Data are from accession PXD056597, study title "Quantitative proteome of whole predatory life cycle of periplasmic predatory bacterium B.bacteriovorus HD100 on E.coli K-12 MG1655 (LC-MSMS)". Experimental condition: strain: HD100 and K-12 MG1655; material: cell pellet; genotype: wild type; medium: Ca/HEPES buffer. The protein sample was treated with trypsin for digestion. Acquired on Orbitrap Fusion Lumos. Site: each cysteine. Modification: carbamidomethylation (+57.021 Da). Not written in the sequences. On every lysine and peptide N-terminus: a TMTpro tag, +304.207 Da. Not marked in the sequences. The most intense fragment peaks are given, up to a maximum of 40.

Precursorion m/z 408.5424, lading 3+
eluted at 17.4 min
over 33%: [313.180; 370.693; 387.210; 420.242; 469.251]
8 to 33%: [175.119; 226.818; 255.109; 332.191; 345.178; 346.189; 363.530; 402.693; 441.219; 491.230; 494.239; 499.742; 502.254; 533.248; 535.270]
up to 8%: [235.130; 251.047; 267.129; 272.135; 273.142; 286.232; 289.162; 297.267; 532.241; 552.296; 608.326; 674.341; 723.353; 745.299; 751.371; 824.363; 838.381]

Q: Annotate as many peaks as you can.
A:
y1: 175.119
y4-CH4SO^2+: 235.130
y4^2+: 267.129
y2-NH3: 272.135
y2: 289.162
y5-CH4SO^2+: 313.180
y5^2+: 345.178
b3^2+: 346.189
y6-CH4SO^2+: 370.693
parent-CH4SO^3+: 387.210
y6^2+: 402.693
b1: 420.242
y4-CH4SO: 469.251
y4: 533.248
b2: 535.270
b3-NH3: 674.341

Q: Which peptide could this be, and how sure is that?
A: DDRPM[Oxidation]NR
Confidence: confident
Close rivals: none

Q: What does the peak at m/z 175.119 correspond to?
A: Assignment for m/z 175.119: y1, i.e. the last residue (R), charge 1+.

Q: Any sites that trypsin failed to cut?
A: None present.

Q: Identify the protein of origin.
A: Protein translocase subunit SecA (secA, Q6MR29), residues 869 to 875.